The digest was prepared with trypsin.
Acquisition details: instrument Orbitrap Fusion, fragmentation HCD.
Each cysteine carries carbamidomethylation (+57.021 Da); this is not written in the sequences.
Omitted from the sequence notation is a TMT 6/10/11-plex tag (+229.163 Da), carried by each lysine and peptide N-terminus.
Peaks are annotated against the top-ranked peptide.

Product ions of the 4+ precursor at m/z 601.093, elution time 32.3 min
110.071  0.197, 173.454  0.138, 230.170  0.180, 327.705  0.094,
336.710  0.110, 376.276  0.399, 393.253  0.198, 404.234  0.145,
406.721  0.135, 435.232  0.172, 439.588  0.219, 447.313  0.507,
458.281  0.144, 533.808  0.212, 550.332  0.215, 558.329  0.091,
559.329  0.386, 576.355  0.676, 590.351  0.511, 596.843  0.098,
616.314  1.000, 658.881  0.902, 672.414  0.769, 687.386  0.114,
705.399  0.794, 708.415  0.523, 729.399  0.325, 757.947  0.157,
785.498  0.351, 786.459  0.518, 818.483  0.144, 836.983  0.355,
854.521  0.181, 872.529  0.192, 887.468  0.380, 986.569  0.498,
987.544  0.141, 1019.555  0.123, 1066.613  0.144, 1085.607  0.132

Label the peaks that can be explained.
110.07 imm H | 230.17 intact tag | 404.23 b2 | 439.59 y8^3+ | 533.81 y6^2+ | 558.33 y12^3+ | 590.35 y7^2+ | 616.31 b4 | 658.88 y8^2+ | 708.42 y9^2+ | 729.40 b5 | 757.95 y10^2+ | 786.46 y11^2+ | 836.98 y12^2+ | 887.47 b7 | 1066.61 y6 | 1085.61 b9

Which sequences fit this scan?
SSPDLTGVVHIYEELKR
Assignment confidence: very strong

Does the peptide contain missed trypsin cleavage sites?
Count: 1. Location: after K16.

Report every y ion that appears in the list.
y6, y7, y8, y9, y10, y11 and y12.